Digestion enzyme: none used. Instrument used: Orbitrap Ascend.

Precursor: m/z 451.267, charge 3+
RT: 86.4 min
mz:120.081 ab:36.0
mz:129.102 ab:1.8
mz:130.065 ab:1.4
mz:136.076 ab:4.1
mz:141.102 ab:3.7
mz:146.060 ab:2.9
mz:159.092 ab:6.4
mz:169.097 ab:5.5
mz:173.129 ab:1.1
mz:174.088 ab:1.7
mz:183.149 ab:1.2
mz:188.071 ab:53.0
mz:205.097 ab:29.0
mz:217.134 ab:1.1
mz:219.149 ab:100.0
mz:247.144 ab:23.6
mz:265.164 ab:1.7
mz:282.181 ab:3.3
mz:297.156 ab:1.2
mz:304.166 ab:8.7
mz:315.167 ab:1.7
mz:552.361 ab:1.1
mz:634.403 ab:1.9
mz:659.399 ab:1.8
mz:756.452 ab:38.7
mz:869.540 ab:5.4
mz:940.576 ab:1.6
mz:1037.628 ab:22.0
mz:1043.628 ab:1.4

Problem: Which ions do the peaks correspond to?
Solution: y1 +W (205.097), y5 (659.399), y6 +P (756.452), y7 +L (869.540), y8 +A (940.576), y9 +P (1037.628), b3 +NSL (315.167), b3-18 (297.156), a2 (174.088), int(LPA) (282.181), int(PGIRK) (552.361), immonium W (159.092)

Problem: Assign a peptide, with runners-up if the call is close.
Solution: NSLPALPGIRKW [0.99]

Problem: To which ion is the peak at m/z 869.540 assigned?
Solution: Peak m/z 869.540 -> y7: the last 7 residues (LPGIRKW), charge 1+.

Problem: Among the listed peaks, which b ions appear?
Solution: b3.

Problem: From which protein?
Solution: RANBP2-like and GRIP domain-containing protein 1 (RGPD1, P0DJD0), residues 437 to 448; number of other genes with the same peptide: 6.